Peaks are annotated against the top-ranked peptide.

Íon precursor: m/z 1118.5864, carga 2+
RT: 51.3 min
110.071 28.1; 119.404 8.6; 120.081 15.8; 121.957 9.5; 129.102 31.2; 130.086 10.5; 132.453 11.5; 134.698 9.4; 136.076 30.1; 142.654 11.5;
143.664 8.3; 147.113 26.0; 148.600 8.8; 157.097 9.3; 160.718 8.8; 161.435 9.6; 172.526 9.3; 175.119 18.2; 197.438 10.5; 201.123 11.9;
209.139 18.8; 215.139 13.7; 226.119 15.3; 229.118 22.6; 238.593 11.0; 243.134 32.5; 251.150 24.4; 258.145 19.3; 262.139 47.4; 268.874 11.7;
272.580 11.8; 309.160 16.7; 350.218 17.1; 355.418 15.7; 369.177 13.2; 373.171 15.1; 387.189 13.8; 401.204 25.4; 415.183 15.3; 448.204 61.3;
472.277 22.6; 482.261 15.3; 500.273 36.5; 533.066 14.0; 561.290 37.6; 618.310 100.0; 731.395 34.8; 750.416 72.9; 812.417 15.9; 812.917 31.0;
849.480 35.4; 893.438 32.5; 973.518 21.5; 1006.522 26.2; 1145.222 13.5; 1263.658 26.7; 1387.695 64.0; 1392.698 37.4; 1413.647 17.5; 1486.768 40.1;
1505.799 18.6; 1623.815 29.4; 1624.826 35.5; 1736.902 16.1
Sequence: no reliable match

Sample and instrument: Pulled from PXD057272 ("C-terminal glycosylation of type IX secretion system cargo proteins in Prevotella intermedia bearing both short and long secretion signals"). Sample from Prevotella intermedia ATCC 25611 = DSM 20706. Conditions of this sample: strain: ATCC 25611; medium: brain-heart infusion and tryptic soy broth with hemin, vitamin K and cysteine; time: 24 h growth. The enzyme used for digestion was trypsin. Analysis was carried out on Orbitrap Fusion Lumos.